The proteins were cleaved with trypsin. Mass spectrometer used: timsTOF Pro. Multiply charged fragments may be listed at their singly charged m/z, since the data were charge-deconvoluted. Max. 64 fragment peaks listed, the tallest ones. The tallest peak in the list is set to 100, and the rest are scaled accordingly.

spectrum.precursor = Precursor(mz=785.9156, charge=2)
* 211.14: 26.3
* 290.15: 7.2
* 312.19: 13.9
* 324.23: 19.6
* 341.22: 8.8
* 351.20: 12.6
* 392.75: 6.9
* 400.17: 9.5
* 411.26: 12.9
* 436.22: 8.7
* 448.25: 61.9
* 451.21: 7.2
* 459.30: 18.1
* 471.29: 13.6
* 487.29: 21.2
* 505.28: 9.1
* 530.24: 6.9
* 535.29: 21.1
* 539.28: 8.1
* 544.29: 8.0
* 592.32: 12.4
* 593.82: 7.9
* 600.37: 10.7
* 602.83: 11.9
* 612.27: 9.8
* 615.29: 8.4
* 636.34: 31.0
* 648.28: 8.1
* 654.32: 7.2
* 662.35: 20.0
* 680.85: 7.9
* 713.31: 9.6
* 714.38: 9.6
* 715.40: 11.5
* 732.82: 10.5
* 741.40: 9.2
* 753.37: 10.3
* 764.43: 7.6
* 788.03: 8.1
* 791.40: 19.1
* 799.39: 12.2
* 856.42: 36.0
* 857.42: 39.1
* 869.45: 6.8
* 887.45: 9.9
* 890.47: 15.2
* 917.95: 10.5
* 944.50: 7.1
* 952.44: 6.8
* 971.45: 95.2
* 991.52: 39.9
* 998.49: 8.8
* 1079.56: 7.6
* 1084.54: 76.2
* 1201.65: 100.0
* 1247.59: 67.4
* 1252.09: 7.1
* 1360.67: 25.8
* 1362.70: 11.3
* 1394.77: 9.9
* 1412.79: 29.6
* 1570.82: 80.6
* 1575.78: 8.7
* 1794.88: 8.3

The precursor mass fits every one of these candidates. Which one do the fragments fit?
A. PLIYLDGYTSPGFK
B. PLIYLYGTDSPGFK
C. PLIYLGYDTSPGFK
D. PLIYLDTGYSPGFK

Answer: A
The counts of b and y ions that match are 16 for A, 12 for B, 13 for C and 14 for D.

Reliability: 0.99
Peak annotations: 211.14 b2; 324.23 b3; 351.20 y3; 448.25 y4; 487.29 b4; 535.29 y5; 600.37 b5; 615.29 y11-H2O 2+; 636.34 y6; 680.85 y12 2+; 715.40 b6; 799.39 y7; 856.42 y8; 857.42 y8 isotope; 971.45 y9; 1084.54 y10; 1247.59 y11; 1360.67 y12; 1570.82 prec